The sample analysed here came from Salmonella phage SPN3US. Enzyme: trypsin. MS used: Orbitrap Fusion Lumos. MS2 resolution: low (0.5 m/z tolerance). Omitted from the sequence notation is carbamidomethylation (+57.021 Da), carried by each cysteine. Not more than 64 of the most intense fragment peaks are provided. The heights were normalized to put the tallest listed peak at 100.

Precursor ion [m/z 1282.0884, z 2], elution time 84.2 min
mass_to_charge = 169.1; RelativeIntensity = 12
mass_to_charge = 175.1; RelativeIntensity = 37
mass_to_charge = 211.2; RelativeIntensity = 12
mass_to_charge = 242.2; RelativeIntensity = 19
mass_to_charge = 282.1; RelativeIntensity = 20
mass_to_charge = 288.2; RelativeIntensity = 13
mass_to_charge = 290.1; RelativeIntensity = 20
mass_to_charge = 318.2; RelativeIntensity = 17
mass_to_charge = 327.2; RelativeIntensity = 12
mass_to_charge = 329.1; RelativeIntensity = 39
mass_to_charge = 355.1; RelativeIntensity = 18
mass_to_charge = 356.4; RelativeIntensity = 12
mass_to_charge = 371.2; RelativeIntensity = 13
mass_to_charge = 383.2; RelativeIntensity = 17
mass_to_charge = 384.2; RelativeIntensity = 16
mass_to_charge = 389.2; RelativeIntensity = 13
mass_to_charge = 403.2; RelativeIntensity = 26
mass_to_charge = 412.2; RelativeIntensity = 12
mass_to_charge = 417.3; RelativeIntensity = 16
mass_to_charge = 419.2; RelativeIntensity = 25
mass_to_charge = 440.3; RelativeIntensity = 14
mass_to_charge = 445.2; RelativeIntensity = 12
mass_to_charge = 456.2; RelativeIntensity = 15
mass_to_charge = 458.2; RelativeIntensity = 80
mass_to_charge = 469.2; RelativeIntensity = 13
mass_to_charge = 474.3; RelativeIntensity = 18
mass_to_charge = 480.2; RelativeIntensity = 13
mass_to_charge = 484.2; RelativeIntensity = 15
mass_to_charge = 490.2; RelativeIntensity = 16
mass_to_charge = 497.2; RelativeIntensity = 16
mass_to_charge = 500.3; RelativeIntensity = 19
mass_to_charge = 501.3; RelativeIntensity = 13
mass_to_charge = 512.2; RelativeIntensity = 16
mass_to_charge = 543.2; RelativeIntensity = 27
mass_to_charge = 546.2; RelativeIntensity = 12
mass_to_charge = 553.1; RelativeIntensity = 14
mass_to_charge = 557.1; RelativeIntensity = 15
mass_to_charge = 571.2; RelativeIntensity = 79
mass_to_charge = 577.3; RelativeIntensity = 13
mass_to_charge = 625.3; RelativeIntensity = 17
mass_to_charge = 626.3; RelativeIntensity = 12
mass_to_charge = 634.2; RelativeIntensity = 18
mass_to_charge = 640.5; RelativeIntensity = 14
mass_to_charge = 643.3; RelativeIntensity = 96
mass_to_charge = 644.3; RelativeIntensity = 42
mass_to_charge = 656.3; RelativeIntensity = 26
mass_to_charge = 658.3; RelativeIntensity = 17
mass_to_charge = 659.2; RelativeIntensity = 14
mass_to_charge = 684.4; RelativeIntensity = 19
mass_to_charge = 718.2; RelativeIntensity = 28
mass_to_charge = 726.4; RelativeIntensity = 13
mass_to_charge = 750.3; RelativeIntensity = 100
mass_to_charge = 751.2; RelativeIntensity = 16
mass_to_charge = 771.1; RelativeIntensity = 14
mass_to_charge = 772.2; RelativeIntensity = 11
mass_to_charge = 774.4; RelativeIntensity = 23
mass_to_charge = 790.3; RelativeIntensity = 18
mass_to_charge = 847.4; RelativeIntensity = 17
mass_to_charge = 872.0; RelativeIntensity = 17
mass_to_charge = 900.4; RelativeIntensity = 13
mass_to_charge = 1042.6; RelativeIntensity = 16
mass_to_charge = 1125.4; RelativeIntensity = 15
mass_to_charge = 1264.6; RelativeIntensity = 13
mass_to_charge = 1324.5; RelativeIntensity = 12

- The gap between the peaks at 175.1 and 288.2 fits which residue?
  The two peaks differ by 113.1; this matches leucine or isoleucine (L/I), residue mass 113.1.

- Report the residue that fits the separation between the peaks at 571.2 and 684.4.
  A residue mass of 113.1, that of leucine or isoleucine (L/I), matches the observed gap of 113.2.

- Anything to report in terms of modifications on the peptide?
  Yes, report oxidation on M13.

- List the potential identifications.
  * IPACELFETNAQM(+15.99)YEPYAMIR | 99%

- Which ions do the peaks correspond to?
  750.3: y(6)+
571.2: b(5)+
175.1: y(1)+
543.2: a(5)+
656.3: a(6)+
419.2: y(3)+
282.1: b(3)+
684.4: b(6)+
1042.6: y(8)+
751.2: y(6)+ 13C
490.2: y(4)+
553.1: b(5)-H2O+
288.2: y(2)+
211.2: b(2)+

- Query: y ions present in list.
  y1, y2, y3, y4, y6 and y8.

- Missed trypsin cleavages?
  None.